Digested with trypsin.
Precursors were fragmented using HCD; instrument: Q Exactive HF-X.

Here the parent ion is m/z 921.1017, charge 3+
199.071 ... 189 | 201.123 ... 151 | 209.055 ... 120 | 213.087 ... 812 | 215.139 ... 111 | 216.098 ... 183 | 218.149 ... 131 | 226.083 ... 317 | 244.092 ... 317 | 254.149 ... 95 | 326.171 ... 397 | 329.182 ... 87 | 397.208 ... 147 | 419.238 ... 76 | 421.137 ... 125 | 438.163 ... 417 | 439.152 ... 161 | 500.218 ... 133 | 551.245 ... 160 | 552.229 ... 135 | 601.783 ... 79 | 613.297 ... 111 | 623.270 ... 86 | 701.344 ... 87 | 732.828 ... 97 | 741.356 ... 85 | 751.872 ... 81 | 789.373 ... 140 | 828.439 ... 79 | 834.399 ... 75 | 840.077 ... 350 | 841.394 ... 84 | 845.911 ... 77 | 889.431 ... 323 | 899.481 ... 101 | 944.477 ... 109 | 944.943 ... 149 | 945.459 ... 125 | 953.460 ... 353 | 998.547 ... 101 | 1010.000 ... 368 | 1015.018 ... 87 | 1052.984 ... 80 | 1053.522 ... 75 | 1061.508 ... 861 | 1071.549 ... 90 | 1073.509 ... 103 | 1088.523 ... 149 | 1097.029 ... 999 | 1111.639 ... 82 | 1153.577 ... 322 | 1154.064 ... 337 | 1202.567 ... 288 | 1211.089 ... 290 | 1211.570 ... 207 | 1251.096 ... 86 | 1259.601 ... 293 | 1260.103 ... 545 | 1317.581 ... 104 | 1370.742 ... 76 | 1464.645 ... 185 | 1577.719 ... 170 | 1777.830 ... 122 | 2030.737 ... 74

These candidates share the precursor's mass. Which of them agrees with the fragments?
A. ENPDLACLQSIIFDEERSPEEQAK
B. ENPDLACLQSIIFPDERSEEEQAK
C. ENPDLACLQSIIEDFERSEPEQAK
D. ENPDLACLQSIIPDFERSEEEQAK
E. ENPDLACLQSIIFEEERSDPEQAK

(A)

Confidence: near certain
Interpreted peaks:
218.149 → y2
701.344 → y6
944.477 → y8
1073.509 → y9
1202.567 → y10
601.783 → y10 2+
1317.581 → y11
1464.645 → y12
732.828 → y12 2+
1577.719 → y13
789.373 → y13 2+
845.911 → y14 2+
1777.830 → y15
889.431 → y15 2+
953.460 → y16 2+
1010.000 → y17 2+
1061.508 → y18 2+
1097.029 → y19 2+
1153.577 → y20 2+
1211.089 → y21 2+
1259.601 → y22 2+
840.077 → y22 3+
244.092 → b2
201.123 → y2-NH3
329.182 → y3-NH3
944.943 → y16-NH3 2+
1052.984 → y18-NH3 2+
1088.523 → y19-NH3 2+
1251.096 → y22-NH3 2+
226.083 → b2-H2O
438.163 → b4-H2O
439.152 → b4-NH3
551.245 → b5-H2O
552.229 → b5-NH3
623.270 → b6-NH3
216.098 → a2
213.087 → PD internal
326.171 → PDL internal
397.208 → PDLA internal
500.218 → PDLAC internal
613.297 → PDLACL internal
1260.103 → y22 2+ iso1